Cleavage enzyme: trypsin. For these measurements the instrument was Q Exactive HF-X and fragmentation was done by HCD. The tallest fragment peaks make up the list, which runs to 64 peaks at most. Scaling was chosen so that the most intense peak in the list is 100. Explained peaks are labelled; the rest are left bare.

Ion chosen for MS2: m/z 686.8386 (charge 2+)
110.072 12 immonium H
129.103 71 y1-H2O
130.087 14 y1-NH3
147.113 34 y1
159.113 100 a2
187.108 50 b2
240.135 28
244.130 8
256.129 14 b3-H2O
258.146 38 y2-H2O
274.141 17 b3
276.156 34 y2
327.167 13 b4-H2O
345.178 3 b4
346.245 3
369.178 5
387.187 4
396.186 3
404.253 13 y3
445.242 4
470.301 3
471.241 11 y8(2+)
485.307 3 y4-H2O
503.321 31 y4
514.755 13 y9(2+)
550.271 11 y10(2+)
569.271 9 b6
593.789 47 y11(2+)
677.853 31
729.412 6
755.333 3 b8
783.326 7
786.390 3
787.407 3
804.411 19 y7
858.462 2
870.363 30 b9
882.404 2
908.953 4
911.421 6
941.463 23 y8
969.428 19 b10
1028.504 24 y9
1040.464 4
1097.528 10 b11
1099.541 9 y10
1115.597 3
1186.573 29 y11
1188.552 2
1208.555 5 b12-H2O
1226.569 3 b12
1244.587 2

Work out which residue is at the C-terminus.
Lysine, i.e. K.

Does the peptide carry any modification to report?
No.

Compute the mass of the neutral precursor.
1371.663 Da [(m/z − 1.00728) × 2].

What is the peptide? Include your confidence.
SVSASHEGDVKEK 99%

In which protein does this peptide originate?
Delta(14)-sterol reductase LBR (Lbr, Q3U9G9), residues 101 to 113.

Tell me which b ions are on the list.
b2, b3, b4, b6, b8, b9, b10, b11 and b12.

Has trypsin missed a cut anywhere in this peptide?
No cut occurred after K11, so the count is 1.

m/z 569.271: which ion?
The signal at m/z 569.271 corresponds to b6, namely the first 6 residues (SVSASH), charge 1+.